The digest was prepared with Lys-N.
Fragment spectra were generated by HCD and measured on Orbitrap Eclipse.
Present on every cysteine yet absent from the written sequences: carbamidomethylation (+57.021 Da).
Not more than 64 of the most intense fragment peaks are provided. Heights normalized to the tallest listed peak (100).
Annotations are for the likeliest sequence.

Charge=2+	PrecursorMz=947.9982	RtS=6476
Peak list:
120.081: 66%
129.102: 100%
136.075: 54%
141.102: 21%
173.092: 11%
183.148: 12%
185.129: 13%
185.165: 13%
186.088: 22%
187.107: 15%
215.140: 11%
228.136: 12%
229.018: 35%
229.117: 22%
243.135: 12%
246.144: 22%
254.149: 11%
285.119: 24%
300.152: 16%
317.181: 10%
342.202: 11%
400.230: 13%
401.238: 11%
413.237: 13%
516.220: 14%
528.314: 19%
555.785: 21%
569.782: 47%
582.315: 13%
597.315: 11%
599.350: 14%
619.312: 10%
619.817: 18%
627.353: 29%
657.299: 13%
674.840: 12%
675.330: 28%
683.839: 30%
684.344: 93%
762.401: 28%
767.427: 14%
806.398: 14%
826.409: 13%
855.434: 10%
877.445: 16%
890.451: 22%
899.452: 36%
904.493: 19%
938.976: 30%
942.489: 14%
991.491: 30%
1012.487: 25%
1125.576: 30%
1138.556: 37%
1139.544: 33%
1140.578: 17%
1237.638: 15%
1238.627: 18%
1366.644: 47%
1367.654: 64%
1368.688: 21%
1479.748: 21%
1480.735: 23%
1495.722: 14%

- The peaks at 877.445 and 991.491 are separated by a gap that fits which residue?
  The residue matching the gap of 114.046 is asparagine (N), residue mass 114.043.

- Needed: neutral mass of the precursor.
  It is 1893.982 Da, since (m/z − 1.00728) × 2 gives that value.

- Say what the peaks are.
  120.08: imm(F)
136.08: imm(Y)
228.14: y2-H2O+
229.12: y2-NH3+
246.14: y2+
300.15: y3-NH3+
317.18: y3+
342.20: VEL internal
413.24: ELVA internal
528.31: b5+
569.78: b10++
582.32: b6-NH3+
599.35: b6+
619.31: b11++
674.84: b12-H2O++
675.33: b12-NH3++
683.84: b12++
762.40: b7+
877.45: b8+
938.98: precursor-H2O++
991.49: b9+
1138.56: b10+
1237.64: b11+
1366.64: b12+
1367.65: b12+ iso1
1479.75: b13+

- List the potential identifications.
  KNLATAYDNFVELVANL (99%)

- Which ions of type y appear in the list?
  y2 and y3.

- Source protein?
  Programmed cell death 6-interacting protein (PDCD6IP, Q8WUM4), residues 654 to 670.

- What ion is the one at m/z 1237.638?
  The m/z 1237.638 peak is b11+, meaning the first 11 residues (KNLATAYDNFV), charge 1+.